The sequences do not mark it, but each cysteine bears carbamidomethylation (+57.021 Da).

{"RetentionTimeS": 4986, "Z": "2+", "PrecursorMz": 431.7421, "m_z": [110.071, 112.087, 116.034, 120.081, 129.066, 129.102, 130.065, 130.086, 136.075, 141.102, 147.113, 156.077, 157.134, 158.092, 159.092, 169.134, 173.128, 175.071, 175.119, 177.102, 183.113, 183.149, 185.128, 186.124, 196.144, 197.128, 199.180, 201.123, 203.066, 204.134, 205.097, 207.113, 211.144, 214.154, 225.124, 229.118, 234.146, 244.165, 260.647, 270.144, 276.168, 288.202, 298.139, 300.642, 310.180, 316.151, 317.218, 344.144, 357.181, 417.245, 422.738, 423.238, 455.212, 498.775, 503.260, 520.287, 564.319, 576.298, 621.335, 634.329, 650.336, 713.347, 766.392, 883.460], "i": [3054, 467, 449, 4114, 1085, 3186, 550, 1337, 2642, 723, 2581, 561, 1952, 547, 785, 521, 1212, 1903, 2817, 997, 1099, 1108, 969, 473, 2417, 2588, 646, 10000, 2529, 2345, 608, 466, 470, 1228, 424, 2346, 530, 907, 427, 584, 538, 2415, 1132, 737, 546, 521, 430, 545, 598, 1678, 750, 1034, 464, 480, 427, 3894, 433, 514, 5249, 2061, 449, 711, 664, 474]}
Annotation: y(5) 621.335 | F immonium 120.081 | y(1) 175.119 | y(2) 288.202 | y(3) 417.245 | a(2) 214.154 | p-H2O^2 422.738 | y(1)-NH3 158.092 | R-NH3 immonium 112.087 | y(4) 564.319 | b(2)-NH3 225.124
Proposed peptide: QIGFEIR, firm
Calculated mass: 861.4709 Da
Precursor mass error: -1.4 ppm
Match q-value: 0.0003
Observed mass: 861.470 Da
Residues whose order the peaks leave open: Q1-I2

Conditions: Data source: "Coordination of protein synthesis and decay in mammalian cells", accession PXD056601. The sample under study is from Mus musculus. Protease used: trypsin. Run on Orbitrap Exploris 480, fragmented with HCD.